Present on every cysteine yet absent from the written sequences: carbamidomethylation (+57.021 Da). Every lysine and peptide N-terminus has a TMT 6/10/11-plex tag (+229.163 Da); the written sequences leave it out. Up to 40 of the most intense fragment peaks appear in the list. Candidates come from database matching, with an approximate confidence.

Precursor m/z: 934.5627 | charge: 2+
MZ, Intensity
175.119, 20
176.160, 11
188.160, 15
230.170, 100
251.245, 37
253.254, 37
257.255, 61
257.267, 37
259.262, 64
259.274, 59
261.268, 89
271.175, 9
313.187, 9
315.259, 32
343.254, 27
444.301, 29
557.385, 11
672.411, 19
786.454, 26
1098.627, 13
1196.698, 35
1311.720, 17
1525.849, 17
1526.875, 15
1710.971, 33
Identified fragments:
* 175.119 = y1
* 230.170 = whole tag
* 271.175 = y2-17
* 313.187 = LQA internal
* 315.259 = a1
* 343.254 = b1
* 444.301 = b2
* 557.385 = b3
* 672.411 = b4
* 786.454 = b5
* 1098.627 = b8
* 1196.698 = y10
Candidate: LTIDNLQAILQQIR
Certainty: 0.99
Elemental formula: C80[13C]4H147N22[15N]O24
Monoisotopic mass: 1867.1094 Da
Precursor mass error: +0.8 ppm
Source protein: Peroxisomal biogenesis factor 3 (MGAL_10B016924, A0A8B6DPY0)
Species: Mytilus galloprovincialis
Order not fixed by the main ion series: L6-A8, I9-I13

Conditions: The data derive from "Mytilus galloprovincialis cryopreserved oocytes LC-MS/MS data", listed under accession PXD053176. The sample comes from Mytilus galloprovincialis. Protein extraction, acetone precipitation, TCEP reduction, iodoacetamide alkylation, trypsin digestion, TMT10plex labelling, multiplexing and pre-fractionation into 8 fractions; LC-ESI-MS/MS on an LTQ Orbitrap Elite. Sample details: material: oocytes; multiplexed conditions: seawater control, DMSO 1.5 M, ethylene glycol 1.5 M, each cryoprotectant with flash freezing or monitored slow freezing; fraction: 8. Proteolytic enzyme: trypsin. The peptides were measured on LTQ Orbitrap Elite.